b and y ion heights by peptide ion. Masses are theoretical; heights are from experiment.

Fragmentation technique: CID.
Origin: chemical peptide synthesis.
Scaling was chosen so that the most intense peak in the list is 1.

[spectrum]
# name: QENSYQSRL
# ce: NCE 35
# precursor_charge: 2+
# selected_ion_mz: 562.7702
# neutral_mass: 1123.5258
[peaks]
258.108; 0.11 = b2,
288.203; 0.18 = y2,
372.151; 0.07 = b3,
375.235; 0.92 = y3,
377.198; 0.02 = y6++,
434.220; 0.08 = y7++,
459.183; 0.03 = b4,
497.223; 0.33 = b8++,
498.741; 0.01 = y8++,
503.294; 1.00 = y4,
622.247; 0.05 = b5,
666.357; 0.51 = y5,
750.305; 0.04 = b6,
753.389; 0.26 = y6,
867.432; 0.33 = y7,
996.474; 0.02 = y8

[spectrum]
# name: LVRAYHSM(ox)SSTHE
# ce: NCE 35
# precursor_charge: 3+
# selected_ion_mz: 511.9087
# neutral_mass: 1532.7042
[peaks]
148.060; 0.05 = y1,
285.119; 0.19 = y2,
370.714; 1.00 = b6++,
386.167; 0.05 = y3,
397.653; 0.19 = y7++,
414.230; 0.86 = b7++,
440.298; 0.05 = b4,
466.182; 0.14 = y8++,
473.199; 0.14 = y4,
487.747; 0.33 = b8++,
531.263; 0.24 = b9++,
560.231; 0.57 = y5,
574.779; 0.10 = b10++,
583.233; 0.10 = y10++,
603.361; 0.48 = b5,
625.303; 0.52 = b11++,
661.283; 0.24 = y11++,
693.833; 0.62 = b12++,
707.266; 0.24 = y6,
740.420; 0.67 = b6,
794.299; 0.38 = y7

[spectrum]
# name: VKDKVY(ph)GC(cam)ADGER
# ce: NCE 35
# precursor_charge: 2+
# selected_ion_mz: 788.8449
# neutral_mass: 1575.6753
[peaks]
228.171; 0.01 = b2,
304.162; 0.04 = y2,
343.198; 0.20 = b3,
361.183; 0.90 = y3,
382.653; 0.02 = y7++,
471.293; 0.18 = b4,
476.210; 0.07 = y4,
547.247; 0.10 = y5,
553.702; 0.12 = y9++,
570.361; 0.19 = b5,
608.757; 0.01 = b10++,
617.750; 0.47 = y10++,
675.263; 1.00 = y11++,
707.278; 0.14 = y6,
764.299; 0.54 = y7,
813.391; 0.11 = b6,
870.412; 0.03 = b7,
1007.329; 0.70 = y8,
1030.443; 0.10 = b8,
1101.480; 0.11 = b9,
1106.397; 0.74 = y9,
1216.507; 0.96 = b10,
1234.492; 0.31 = y10,
1349.519; 0.10 = y11,
1402.571; 0.16 = b12

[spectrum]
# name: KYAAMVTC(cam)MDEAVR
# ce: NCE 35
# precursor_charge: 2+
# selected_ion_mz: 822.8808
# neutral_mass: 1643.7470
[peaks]
274.187; 0.04 = y2,
292.166; 0.04 = b2,
345.224; 0.11 = y3,
363.203; 0.05 = b3,
383.202; 0.02 = b7++,
434.240; 0.06 = b4,
474.267; 0.22 = y4,
491.210; 0.01 = y8++,
565.280; 0.14 = b5,
586.251; 0.01 = b10++,
589.294; 0.09 = y5,
641.783; 0.01 = y11++,
664.349; 0.29 = b6,
677.302; 0.02 = y12++,
720.334; 0.11 = y6,
735.825; 0.03 = b13++,
758.833; 0.08 = y13++,
765.396; 0.14 = b7,
880.365; 0.35 = y7,
925.427; 0.05 = b8,
981.413; 1.00 = y8,
1056.468; 0.05 = b9,
1080.481; 0.66 = y9,
1171.495; 0.21 = b10,
1211.522; 0.38 = y10,
1282.559; 0.24 = y11,
1300.537; 0.03 = b11,
1353.596; 0.30 = y12,
1371.574; 0.02 = b12,
1470.643; 0.07 = b13,
1516.659; 0.16 = y13

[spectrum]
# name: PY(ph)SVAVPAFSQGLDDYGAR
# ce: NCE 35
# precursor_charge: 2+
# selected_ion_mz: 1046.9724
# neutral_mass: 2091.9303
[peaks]
341.090; 0.06 = b2,
428.122; 0.04 = b3,
466.241; 0.04 = y4,
527.190; 0.06 = b4,
581.268; 0.04 = y5,
598.227; 0.12 = b5,
696.295; 0.02 = y6,
697.296; 0.23 = b6,
865.386; 0.02 = b8,
866.400; 0.03 = y8,
994.459; 0.02 = y9,
998.446; 0.02 = y18++,
1012.454; 0.03 = b9,
1081.491; 0.06 = y10,
1227.545; 0.01 = b11,
1228.559; 0.04 = y11,
1299.596; 0.02 = y12,
1396.649; 1.00 = y13,
1397.650; 0.29 = b13,
1495.718; 0.08 = y14,
1512.677; 0.02 = b14,
1566.755; 0.05 = y15,
1627.704; 0.03 = b15,
1665.823; 0.01 = y16,
1752.855; 0.01 = y17

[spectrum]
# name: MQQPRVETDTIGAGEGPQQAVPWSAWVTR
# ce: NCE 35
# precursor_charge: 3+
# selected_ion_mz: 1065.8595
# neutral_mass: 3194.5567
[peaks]
375.235; 0.01 = y3,
501.761; 0.02 = y8++,
561.314; 0.03 = y4,
632.352; 0.03 = y5,
641.319; 0.01 = b5,
714.873; 0.01 = y12++,
719.383; 0.05 = y6,
742.862; 0.01 = b14++,
763.399; 0.05 = y13++,
791.910; 0.05 = y14++,
807.383; 0.02 = b15++,
835.894; 0.03 = b16++,
869.430; 0.02 = b7,
884.942; 0.06 = y16++,
905.463; 0.03 = y7,
920.460; 0.02 = y17++,
948.971; 0.07 = y18++,
970.477; 0.01 = b8,
1002.516; 1.00 = y8,
1005.513; 0.05 = y19++,
1012.479; 0.08 = b19++,
1047.997; 0.20 = b20++,
1085.504; 0.03 = b9,
1097.531; 0.41 = b21++,
1101.584; 0.12 = y9,
1164.074; 0.01 = y22++,
1172.621; 0.08 = y10,
1186.552; 0.02 = b10,
1239.098; 0.04 = b23++,
1282.614; 0.04 = b24++,
1299.636; 0.08 = b11,
1300.680; 0.08 = y11,
1318.132; 0.06 = b25++,
1356.658; 0.02 = b12,
1404.707; 0.03 = y26++,
1411.172; 0.05 = b26++,
1427.695; 0.07 = b13,
1428.738; 0.05 = y12,
1460.706; 0.05 = b27++,
1468.736; 0.02 = y27++,
1511.230; 0.02 = b28++,
1525.791; 0.02 = y13,
1582.812; 0.03 = y14,
1613.759; 0.04 = b15,
1670.780; 0.02 = b16

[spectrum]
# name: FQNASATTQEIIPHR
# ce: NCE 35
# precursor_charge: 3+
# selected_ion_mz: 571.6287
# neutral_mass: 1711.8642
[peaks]
175.119; 0.01 = y1,
261.661; 0.02 = y4++,
276.134; 0.16 = b2,
312.178; 0.02 = y2,
382.724; 0.02 = y6++,
390.177; 0.04 = b3,
409.231; 0.44 = y3,
446.754; 0.03 = y7++,
461.214; 0.07 = b4,
497.277; 0.03 = y8++,
522.315; 0.18 = y4,
548.246; 0.10 = b5,
583.320; 0.03 = y10++,
619.283; 0.04 = b6,
626.836; 0.15 = y11++,
635.399; 0.10 = y5,
662.354; 0.16 = y12++,
719.376; 1.00 = y13++,
720.331; 0.11 = b7,
764.441; 0.43 = y6,
769.884; 0.03 = b14++,
783.405; 0.06 = y14++,
892.500; 0.02 = y7,
1078.480; 0.06 = b10,
1191.564; 0.03 = b11

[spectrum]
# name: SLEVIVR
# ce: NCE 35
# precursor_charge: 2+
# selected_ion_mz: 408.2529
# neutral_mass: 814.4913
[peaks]
175.119; 0.06 = y1,
201.123; 0.36 = b2,
274.187; 0.10 = y2,
308.195; 0.05 = y5++,
330.166; 0.17 = b3,
364.737; 0.02 = y6++,
387.271; 0.20 = y3,
429.234; 0.11 = b4,
486.340; 0.33 = y4,
542.318; 0.05 = b5,
615.382; 1.00 = y5,
641.387; 0.03 = b6

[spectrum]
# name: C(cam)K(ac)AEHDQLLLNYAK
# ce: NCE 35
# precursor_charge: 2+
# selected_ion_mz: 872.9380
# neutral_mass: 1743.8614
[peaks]
331.143; 0.24 = b2,
381.213; 0.30 = y3,
402.181; 0.38 = b3,
456.187; 0.07 = b7++,
481.787; 0.02 = y8++,
495.256; 0.84 = y4,
512.729; 0.15 = b8++,
531.223; 0.27 = b4,
539.301; 0.05 = y9++,
569.271; 0.39 = b9++,
607.830; 0.11 = y10++,
608.340; 0.93 = y5,
625.814; 0.13 = b10++,
668.282; 0.41 = b5,
672.351; 0.04 = y11++,
682.835; 0.43 = b11++,
707.870; 0.19 = y12++,
721.424; 0.66 = y6,
764.367; 0.87 = b12++,
783.309; 0.71 = b6,
792.923; 0.24 = y13++,
799.885; 0.21 = b13++,
834.508; 0.31 = y7,
911.368; 0.30 = b7,
962.567; 0.65 = y8,
1024.452; 0.71 = b8,
1077.594; 0.72 = y9,
1137.536; 0.99 = b9,
1214.653; 0.94 = y10,
1250.620; 1.00 = b10,
1343.695; 0.47 = y11,
1364.663; 0.31 = b11,
1414.733; 0.61 = y12,
1527.726; 0.18 = b12,
1598.763; 0.18 = b13

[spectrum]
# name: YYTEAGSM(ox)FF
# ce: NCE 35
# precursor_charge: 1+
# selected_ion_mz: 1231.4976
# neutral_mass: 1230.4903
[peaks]
428.182; 0.05 = b3,
460.190; 0.07 = y3,
547.222; 0.07 = y4,
557.224; 0.10 = b4,
604.244; 0.19 = y5,
628.261; 0.09 = b5,
675.281; 0.71 = y6,
685.283; 0.10 = b6,
772.315; 0.16 = b7,
804.323; 0.28 = y7,
905.371; 0.60 = y8,
919.350; 0.55 = b8,
1066.419; 1.00 = b9,
1068.434; 0.03 = y9

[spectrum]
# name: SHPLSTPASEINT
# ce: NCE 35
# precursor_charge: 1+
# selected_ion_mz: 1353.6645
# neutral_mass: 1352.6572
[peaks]
435.235; 0.03 = b4,
522.267; 0.02 = b5,
623.315; 0.06 = b6,
731.357; 0.42 = y7,
791.405; 0.07 = b8,
832.405; 0.09 = y8,
878.437; 0.07 = b9,
919.437; 0.04 = y9,
1007.479; 0.26 = b10,
1120.563; 0.45 = b11,
1129.573; 1.00 = y11,
1234.606; 0.48 = b12,
1266.632; 0.01 = y12

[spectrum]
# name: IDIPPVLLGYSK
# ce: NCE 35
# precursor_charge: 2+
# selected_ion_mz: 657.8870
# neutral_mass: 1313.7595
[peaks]
229.118; 0.04 = b2,
342.202; 0.11 = b3,
439.255; 0.04 = b4,
454.230; 0.04 = y4,
487.289; 1.00 = y9++,
543.832; 0.32 = y10++,
567.314; 0.02 = y5,
635.376; 0.03 = b6,
680.398; 0.04 = y6,
748.460; 0.02 = b7,
861.544; 0.03 = b8,
876.519; 0.15 = y8,
973.572; 1.00 = y9,
1081.629; 0.02 = b10,
1086.656; 0.08 = y10,
1201.683; 0.02 = y11

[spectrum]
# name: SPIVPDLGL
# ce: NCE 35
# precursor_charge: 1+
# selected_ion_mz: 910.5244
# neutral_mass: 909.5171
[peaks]
298.176; 0.03 = b3,
302.207; 0.03 = y3,
397.245; 0.09 = b4,
514.287; 1.00 = y5,
609.324; 0.04 = b6,
613.356; 0.18 = y6,
722.408; 0.30 = b7,
726.440; 0.01 = y7,
779.430; 0.09 = b8

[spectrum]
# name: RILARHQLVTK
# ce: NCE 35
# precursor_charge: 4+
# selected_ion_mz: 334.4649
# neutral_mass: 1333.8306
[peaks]
147.113; 0.11 = y1,
174.118; 0.02 = y3++,
230.660; 0.10 = y4++,
242.482; 0.03 = y6+++,
248.160; 0.26 = y2,
249.829; 0.21 = b6+++,
270.192; 0.12 = b2,
292.516; 0.57 = b7+++,
294.689; 0.09 = y5++,
305.711; 0.14 = b5++,
347.229; 0.40 = y3,
355.889; 0.01 = y9+++,
363.219; 0.17 = y6++,
374.240; 1.00 = b6++,
383.277; 0.10 = b3,
396.916; 0.24 = b10+++,
438.270; 0.82 = b7++,
441.269; 0.04 = y7++,
460.313; 0.14 = y4,
476.788; 0.18 = y8++,
494.812; 0.48 = b8++,
533.330; 0.04 = y9++,
544.346; 0.27 = b9++,
588.372; 0.02 = y5,
589.872; 0.02 = y10++,
610.415; 0.07 = b5